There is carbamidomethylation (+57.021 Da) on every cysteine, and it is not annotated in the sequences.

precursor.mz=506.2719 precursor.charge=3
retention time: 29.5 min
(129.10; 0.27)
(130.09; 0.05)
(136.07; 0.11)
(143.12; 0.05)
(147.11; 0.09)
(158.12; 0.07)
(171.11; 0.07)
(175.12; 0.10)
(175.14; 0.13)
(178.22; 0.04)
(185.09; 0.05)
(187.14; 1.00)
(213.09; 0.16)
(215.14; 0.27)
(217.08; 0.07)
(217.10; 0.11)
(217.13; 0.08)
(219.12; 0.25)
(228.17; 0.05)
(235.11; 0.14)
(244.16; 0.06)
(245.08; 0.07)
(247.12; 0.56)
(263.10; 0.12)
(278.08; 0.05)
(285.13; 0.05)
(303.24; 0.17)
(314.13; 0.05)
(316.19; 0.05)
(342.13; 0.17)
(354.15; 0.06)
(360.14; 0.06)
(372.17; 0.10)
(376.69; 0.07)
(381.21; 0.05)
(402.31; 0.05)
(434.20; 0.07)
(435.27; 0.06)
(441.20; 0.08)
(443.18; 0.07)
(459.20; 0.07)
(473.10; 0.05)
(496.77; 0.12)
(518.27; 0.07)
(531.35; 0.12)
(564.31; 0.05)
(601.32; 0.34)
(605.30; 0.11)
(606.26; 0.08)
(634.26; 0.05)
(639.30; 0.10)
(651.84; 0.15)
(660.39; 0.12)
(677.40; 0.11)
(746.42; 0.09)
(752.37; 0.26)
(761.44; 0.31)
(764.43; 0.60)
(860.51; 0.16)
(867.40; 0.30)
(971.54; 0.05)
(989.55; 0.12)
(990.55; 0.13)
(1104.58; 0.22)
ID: TLTPDEVTEEVK(me2)K
Estimated probability: 85%
Alternative assignments: TLTPDEVTEEVKK(me2), probability 5%
Modified residues: dimethylation on K12 | Calculated monoisotopic mass: 1515.8032 Da | Matched intensity: 48% | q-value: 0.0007 | Taxon: Flavobacterium johnsoniae | Measured neutral mass: 1515.794 Da | Order taken from the database: T1-L2
Marked peaks (first sequence):
  129.10 y1-H2O
  130.09 y1-NH3
  147.11 y1
  187.14 a2
  215.14 b2
  303.24 y2
  314.13 TPD internal
  316.19 b3
  342.13 PDE internal
  360.14 TEE internal
  402.31 y3
  441.20 PDEV internal
  443.18 TPDE internal
  459.20 EVTE internal
  531.35 y4
  601.32 y10++
  639.30 b6-H2O
  651.84 y11++
  660.39 y5
  761.44 y6
  860.51 y7
  971.54 y8-H2O
  989.55 y8
  990.55 y8 13C
  1104.58 y9

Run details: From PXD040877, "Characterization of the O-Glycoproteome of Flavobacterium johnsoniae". The origin of the sample is Flavobacterium johnsoniae UW101. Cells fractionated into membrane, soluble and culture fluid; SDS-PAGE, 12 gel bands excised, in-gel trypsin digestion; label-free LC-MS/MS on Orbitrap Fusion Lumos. Recorded for this sample: strain: UW101; material: soluble fraction; extract: SDS-PAGE gel bands, trypsin digest. Proteolytic enzyme: trypsin. Tandem mass spectra were obtained on Orbitrap Fusion Lumos.